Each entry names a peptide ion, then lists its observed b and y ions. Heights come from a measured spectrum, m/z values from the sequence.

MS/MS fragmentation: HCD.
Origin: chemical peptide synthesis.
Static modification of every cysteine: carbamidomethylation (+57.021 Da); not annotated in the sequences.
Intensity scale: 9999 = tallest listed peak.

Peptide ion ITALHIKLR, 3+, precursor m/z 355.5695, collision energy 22
-----
175.119 (263) = y1
215.139 (436) = b2
286.176 (36) = b3
288.203 (168) = y2
333.724 (1048) = y5^2
390.266 (685) = y6^2
416.298 (359) = y3
425.785 (3589) = y7^2
476.309 (9999) = y8^2
529.382 (494) = y4
536.319 (166) = b5
666.441 (437) = y5
779.525 (119) = y6
-----

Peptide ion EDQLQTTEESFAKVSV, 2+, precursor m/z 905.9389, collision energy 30
-----
205.118 (2702) = y2
245.077 (709) = b2
373.135 (9999) = b3
432.282 (3999) = y4
486.219 (2585) = b4
503.319 (2121) = y5
599.304 (450) = y11^2
614.278 (1518) = b5
650.387 (920) = y6
715.326 (765) = b6
737.419 (1008) = y7
866.462 (831) = y8
995.504 (1335) = y9
1096.552 (1308) = y10
1197.600 (3293) = y11
1325.658 (1893) = y12
1438.742 (1088) = y13
-----

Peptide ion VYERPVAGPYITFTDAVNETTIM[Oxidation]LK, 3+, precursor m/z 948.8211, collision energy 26
-----
147.113 (3056) = y1
407.232 (3415) = y3
621.364 (3454) = y5
673.859 (7187) = b12^2
744.404 (3969) = b6
851.454 (4067) = y7
965.497 (9999) = y8
1064.566 (7968) = y9
1132.579 (5327) = b10
1245.663 (8442) = b11
1346.710 (4831) = b12
1351.677 (8310) = y12
-----

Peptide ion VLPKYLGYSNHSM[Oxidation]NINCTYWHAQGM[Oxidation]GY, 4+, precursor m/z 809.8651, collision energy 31
-----
182.081 (7724) = y1
213.160 (3159) = b2
239.103 (9999) = y2
386.138 (752) = y3
443.159 (604) = y4
601.371 (549) = b5
642.255 (357) = y6
714.455 (662) = b6
753.874 (642) = b13^2
779.314 (1543) = y7
810.896 (8876) = b14^2
867.438 (1968) = b15^2
924.459 (2315) = b16^2
932.100 (757) = b23^3
951.107 (1842) = b24^3
965.393 (2304) = y8
1000.119 (628) = b25^3
1004.474 (495) = b17^2
1054.998 (633) = b18^2
1128.457 (1739) = y9
1229.504 (732) = y10
-----

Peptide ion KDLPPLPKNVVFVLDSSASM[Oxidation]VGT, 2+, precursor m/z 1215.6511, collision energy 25
-----
357.213 (886) = b3
510.223 (1235) = y5
581.260 (465) = y6
664.403 (3601) = b6
755.324 (2285) = y8
870.351 (971) = y9
961.043 (1743) = b18^2
983.435 (1348) = y10
1004.559 (2290) = b19^2
1037.548 (2868) = y20^2
1078.077 (4040) = b20^2
1082.503 (694) = y11
1094.090 (2903) = y21^2
1102.662 (619) = b10
1127.611 (9999) = b21^2
1156.122 (3259) = b22^2
1201.730 (1802) = b11
1348.799 (873) = b12
1447.867 (780) = b13
1675.978 (562) = b15
-----

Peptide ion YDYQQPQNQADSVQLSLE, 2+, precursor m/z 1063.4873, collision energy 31
-----
148.060 (2514) = y1
261.145 (4787) = y2
279.098 (5009) = b2
348.177 (1680) = y3
442.161 (2937) = b3
461.261 (1515) = y4
570.219 (4870) = b4
589.319 (1158) = y5
698.278 (9999) = b5
923.389 (980) = b7
1165.491 (1123) = b9
1236.528 (268) = b10
1351.555 (491) = b11
1428.697 (1694) = y13
1438.587 (348) = b12
1537.655 (490) = b13
-----

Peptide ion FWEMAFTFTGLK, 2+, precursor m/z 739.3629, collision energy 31
-----
147.113 (657) = y1
317.218 (854) = y3
334.155 (6625) = b2
418.266 (1651) = y4
463.198 (3322) = b3
565.334 (741) = y5
666.382 (2373) = y6
813.451 (4292) = y7
884.488 (5410) = y8
1015.528 (6996) = y9
1144.571 (9999) = y10
-----

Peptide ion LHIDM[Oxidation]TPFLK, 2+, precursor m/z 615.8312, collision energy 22
-----
147.113 (769) = y1
251.150 (8222) = b2
260.197 (355) = y2
364.234 (2676) = b3
479.261 (608) = b4
504.318 (700) = y4
559.289 (6454) = y9^2
605.366 (198) = y5
626.297 (133) = b5
727.344 (507) = b6
752.401 (800) = y6
867.428 (3464) = y7
971.466 (664) = b8
980.512 (9999) = y8
1084.550 (1254) = b9
-----

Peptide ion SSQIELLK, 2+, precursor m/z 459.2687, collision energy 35
-----
147.113 (9999) = y1
175.071 (4226) = b2
260.197 (4692) = y2
303.130 (1041) = b3
373.281 (4011) = y3
502.324 (3938) = y4
615.408 (8002) = y5
743.466 (3520) = y6
830.498 (1291) = y7
-----

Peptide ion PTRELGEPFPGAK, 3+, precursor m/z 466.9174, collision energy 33
-----
147.113 (2273) = y1
178.108 (95) = b3^2
186.616 (389) = y4^2
199.108 (446) = b2
218.150 (479) = y2
242.629 (714) = b4^2
275.171 (814) = y3
299.171 (648) = b5^2
308.676 (3408) = y6^2
327.682 (620) = b6^2
355.209 (383) = b3
372.224 (9999) = y4
392.203 (3408) = b7^2
440.730 (2795) = b8^2
458.250 (432) = y9^2
484.251 (879) = b4
519.293 (1448) = y5
597.336 (747) = b5
600.822 (338) = y11^2
616.345 (4270) = y6
651.346 (2106) = y12^2
654.357 (2391) = b6
783.400 (3044) = b7
802.409 (320) = y8
1027.521 (295) = b9
-----